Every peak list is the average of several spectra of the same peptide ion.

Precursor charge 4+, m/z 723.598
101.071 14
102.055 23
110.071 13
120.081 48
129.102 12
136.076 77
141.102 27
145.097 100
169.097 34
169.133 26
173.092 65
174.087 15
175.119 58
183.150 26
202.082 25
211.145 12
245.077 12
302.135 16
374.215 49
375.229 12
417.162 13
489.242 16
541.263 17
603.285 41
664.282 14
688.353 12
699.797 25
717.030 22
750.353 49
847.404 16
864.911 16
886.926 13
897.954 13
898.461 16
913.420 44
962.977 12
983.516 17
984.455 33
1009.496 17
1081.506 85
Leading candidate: TAEDYLGEPVTEAVITVPAYFNDAQR with a sodium ion in place of a proton (+21.982 Da); the site is not settled, near certain, 99%
From protein: Chaperone protein DnaK (dnaK, P0A6Y8)
Position in protein: 126-151
Taxon: Escherichia coli
Annotation:
101.071	Q immonium
102.055	E immonium
120.081	F immonium
136.076	Y immonium
141.102	internal PA-CO
145.097	a2
169.097	internal PA
173.092	b2
175.119	y1
245.077	internal ED
302.135	b3
374.215	y3
417.162	b4
489.242	y4
541.263	y9²⁺
603.285	y5
897.954	y16²⁺
898.461	y16²⁺ 13C
913.420	y7
984.455	y8
1081.506	y9

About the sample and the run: Sample origin: Escherichia coli. Fragmentation used: HCD.